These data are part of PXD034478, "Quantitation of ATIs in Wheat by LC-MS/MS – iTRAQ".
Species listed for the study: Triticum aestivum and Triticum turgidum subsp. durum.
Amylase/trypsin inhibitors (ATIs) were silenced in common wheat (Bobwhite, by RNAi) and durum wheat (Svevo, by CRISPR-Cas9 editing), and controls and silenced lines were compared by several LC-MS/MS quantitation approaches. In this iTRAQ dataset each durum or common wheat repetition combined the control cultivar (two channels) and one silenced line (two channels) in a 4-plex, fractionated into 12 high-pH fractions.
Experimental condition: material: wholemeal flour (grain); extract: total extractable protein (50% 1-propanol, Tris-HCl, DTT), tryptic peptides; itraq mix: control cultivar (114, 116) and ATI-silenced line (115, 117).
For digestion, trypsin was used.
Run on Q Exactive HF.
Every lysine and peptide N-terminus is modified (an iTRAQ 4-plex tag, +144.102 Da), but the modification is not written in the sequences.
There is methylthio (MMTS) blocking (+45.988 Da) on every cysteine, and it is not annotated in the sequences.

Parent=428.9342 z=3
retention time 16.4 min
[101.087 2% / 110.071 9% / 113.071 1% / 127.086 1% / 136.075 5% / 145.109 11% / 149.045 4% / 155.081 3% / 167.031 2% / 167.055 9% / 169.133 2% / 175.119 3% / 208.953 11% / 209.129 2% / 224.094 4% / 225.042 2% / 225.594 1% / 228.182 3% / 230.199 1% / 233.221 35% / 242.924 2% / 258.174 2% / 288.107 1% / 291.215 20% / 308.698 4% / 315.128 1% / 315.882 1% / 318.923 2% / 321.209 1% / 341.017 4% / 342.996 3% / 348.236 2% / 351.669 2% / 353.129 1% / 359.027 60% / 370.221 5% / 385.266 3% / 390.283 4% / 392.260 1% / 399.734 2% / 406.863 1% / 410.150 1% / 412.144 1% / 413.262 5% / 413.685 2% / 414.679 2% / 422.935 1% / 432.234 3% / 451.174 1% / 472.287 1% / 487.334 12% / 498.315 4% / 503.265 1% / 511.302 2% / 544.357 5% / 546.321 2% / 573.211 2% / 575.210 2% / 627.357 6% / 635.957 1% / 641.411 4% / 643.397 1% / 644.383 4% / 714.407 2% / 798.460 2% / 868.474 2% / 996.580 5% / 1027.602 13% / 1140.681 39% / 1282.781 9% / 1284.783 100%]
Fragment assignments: 145.109 tag ion | 230.199 a1 | 258.174 b3++ | 291.215 y1 | 321.209 y5++ | 390.283 y2 | 399.734 b6++ | 422.935 precursor-H2O+++ | 487.334 y3 | 498.315 b3-NH3 | 544.357 y4 | 627.357 b4-NH3 | 641.411 y5 | 644.383 b4 | 798.460 b6 | 1027.602 y8 | 1284.783 precursor
Peptide call: ITREPGPVK
Certainty: 0.99
Could also be: none close
Calculated monoisotopic mass: 1283.7805 Da
Explained intensity: 41%
Bond coverage: 7 of 8
Observed mass: 1283.781 Da